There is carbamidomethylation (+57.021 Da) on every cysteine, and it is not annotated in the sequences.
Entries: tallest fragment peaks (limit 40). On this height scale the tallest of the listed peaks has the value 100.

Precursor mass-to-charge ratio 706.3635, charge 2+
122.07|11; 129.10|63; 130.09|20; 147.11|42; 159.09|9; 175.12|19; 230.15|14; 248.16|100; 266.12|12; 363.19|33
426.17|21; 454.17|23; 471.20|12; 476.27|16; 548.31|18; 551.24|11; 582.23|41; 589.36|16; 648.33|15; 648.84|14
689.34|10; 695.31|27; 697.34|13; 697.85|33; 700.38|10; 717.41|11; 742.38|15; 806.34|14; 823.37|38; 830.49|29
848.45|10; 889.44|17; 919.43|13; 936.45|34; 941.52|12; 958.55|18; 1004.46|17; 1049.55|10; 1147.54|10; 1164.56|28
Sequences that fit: {"DSNHQLQLLDTK": 0.99}
Modifications: none
Chemical formula: C59H98N18O22
Calculated monoisotopic mass: 1410.7103 Da
Protein match: Protein FAM81A (Fam81a, Q3UXZ6)
Position in protein: 203-214
Ion assignments: 248.16 [y2], 129.10 [y1-18], 147.11 [y1], 582.23 [b5], 823.37 [b7], 936.45 [b8], 697.85 [precursor-17^2], 363.19 [y3], 830.49 [y7], 1164.56 [b10], 695.31 [b6], 454.17 [b4], 426.17 [a4], 130.09 [y1-17], 958.55 [y8], 548.31 [y9^2], 476.27 [y4], 589.36 [y5], 230.15 [y2-18], 806.34 [b7-17], 919.43 [b8-17], 941.52 [y8-17], 266.12 [internal HQ], 717.41 [y6], 1049.55 [b9], 700.38 [y6-17], 1147.54 [b10-17]

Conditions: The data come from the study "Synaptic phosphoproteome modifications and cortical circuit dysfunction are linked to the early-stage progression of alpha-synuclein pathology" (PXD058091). Taxon: Mus musculus. The sample: strain: C57; material: sensorimotor cortex homogenate; treatment: alpha-synuclein preformed fibrils; time: 3 months post-injection; extract: phosphopeptide enrichment (PolyMAC). Proteolysis was carried out with trypsin. Instrument: Orbitrap Fusion Lumos, HCD.